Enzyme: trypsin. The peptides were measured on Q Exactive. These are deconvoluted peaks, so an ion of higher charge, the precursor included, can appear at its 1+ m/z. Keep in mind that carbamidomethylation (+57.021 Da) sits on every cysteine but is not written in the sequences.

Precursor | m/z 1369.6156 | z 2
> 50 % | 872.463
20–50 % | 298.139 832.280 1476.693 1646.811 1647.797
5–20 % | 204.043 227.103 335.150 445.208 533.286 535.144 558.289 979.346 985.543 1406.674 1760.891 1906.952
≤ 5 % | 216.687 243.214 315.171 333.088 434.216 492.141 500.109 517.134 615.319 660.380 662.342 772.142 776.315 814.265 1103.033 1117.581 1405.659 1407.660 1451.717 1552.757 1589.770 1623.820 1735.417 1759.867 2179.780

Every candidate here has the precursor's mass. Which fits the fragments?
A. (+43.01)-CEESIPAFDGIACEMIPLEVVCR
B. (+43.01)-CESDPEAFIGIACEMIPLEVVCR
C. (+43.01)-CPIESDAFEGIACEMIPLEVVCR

Answer: B
Matched b and y ions: 12 for A, 17 for B and 11 for C.

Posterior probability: 90%
Fragment ions:
y7	872.46
y12	1476.69
internal PEA	298.14
b7	832.28
y14	1646.81
y16	1906.95
b8	979.35
y8	985.54
internal PEAF	445.21
internal PE	227.10
internal PEAFI	558.29
y4	533.29
b1	204.04
y2	335.15
b4	535.14
y11 isotope	1406.67
y3	434.22
y11	1405.66
b2	333.09
y13	1589.77
y15	1759.87
b4-H2O	517.13
y5	662.34
b7-H2O	814.27